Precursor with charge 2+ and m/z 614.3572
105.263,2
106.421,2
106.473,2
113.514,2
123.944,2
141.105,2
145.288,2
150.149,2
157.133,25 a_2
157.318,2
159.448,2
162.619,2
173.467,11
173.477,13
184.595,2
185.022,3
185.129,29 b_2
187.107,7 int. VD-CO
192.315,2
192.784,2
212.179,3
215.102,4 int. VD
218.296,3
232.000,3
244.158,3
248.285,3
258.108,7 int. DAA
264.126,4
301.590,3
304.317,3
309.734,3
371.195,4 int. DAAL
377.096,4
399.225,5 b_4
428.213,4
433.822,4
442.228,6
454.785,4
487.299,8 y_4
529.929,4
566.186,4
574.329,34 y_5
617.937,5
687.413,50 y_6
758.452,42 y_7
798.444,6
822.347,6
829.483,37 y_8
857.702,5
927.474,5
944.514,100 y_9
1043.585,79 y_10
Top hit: AIVDAALSALRQ
Conf.: 0.99
Not ruled out: n/a
PTMs: none; Molecular formula: C53H94N16O17; Precursor error: +1.3 ppm; Cleavages seen: 7 of 11; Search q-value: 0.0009; Taxon: Homo sapiens; Neutral mass: 1226.700 Da

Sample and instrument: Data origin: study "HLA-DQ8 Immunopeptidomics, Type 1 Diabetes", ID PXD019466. The biological material was derived from Homo sapiens. Experimental condition: material: B lymphoblastoid cells (EBV-transformed), HLA-DQ8 immunopurified peptides; extract: anti-HLA-DQ immunoaffinity, acid elution. Undigested sample; no protease applied. These spectra were measured on Orbitrap Fusion.